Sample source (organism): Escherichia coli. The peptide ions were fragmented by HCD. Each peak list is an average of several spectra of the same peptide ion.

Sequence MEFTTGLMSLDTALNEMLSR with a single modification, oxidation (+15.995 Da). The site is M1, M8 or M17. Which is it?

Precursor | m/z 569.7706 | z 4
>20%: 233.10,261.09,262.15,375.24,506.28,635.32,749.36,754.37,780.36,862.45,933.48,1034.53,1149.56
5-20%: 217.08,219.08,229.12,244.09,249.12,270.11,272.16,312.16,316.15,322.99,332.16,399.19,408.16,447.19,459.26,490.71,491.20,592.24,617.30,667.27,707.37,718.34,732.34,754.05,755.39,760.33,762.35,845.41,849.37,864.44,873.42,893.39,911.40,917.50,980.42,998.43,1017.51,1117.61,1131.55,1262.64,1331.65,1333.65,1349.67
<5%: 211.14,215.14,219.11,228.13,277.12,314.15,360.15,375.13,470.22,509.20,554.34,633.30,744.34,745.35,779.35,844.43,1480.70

Putting the modification on M8 matches b2 at 261.09, b3 at 408.16 and b7 at 780.36; putting it on M1 does not. A fit to y6 at 749.36, y7 at 862.45 and y10 at 1149.56 is obtained with M8 and not with M17. The site is M8, that is, MEFTTGLM(+15.99)SLDTALNEMLSR.

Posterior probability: 99%
What each peak is: 749.36 y6; 862.45 y7; 1149.56 y10; 261.09 b2; 933.48 y8; 506.28 y4; 1034.53 y9; 262.15 y2; 635.32 y5; 233.10 a2; 780.36 b7; 375.24 y3; 1349.67 y12; 762.35 b7-H2O; 1131.55 y10-H2O; 229.12 LD internal; 408.16 b3; 845.41 y7-NH3; 732.34 y6-NH3; 316.15 SLD internal; 1262.64 y11; 1331.65 y12-H2O; 617.30 y5-H2O; 244.09 NE internal; 217.08 DT internal; 667.27 b6; 1017.51 y9-NH3; 592.24 b5-H2O; 249.12 FT internal; 332.16 MLS internal; 272.16 TGL internal; 228.13 LN internal; 844.43 y7-H2O; 375.13 NEM internal; 314.15 MLS-H2O internal; 277.12 EF internal